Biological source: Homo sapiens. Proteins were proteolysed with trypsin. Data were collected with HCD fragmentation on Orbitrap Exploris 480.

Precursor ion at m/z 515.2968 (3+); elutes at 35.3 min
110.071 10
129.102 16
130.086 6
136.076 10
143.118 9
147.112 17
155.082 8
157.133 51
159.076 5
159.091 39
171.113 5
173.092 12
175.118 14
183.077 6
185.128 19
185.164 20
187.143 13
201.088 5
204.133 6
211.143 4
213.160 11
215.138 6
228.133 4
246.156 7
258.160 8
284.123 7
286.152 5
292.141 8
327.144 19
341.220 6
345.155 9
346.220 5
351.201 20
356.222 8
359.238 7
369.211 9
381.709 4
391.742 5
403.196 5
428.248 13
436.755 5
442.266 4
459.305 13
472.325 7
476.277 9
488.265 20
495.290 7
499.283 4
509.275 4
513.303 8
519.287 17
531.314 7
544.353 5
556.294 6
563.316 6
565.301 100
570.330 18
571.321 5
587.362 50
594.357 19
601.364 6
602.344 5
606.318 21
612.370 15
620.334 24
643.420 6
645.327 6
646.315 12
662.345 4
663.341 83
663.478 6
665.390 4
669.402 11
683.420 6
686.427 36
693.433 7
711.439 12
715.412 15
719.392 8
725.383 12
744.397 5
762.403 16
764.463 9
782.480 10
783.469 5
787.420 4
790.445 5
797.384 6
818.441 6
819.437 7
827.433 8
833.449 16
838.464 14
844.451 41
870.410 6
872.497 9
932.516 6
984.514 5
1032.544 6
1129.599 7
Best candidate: VLQATVVAVGSGSK(carb)GK
ID confidence: probable, 90%
Molecular formula: C66H118N20O22 | Monoisotopic mass: 1542.8730 Da | Error: -2.8 ppm | Backbone bonds with an ion: 11 of 15 | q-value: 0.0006 | Species: Homo sapiens | Measured neutral mass: 1542.869 Da
Peak identities: y(7) (663.34) | y(6) (606.32) | a(2) (185.16) | b(6)-H2O (594.36) | y(5) (519.29) | y(1) (147.11) | y(1)-H2O (129.10) | y(8) (762.40) | y(9) (833.45) | b(6) (612.37) | y(7)-NH3 (646.32) | b(7) (711.44) | b(2) (213.16) | b(8) (782.48) | b(8)-H2O (764.46) | b(5) (513.30) | b(7)-H2O (693.43) | b(5)-H2O (495.29) | b(3) (341.22) | y(2) (204.13) | y(7)-H2O (645.33) | y(1)-NH3 (130.09) | y(10) (932.52) | internal SGSK(carb) (403.20) | y(8)-H2O (744.40) | y(13) 2+ (602.34) | y(8) 2+ (381.71) | internal AVG (228.13)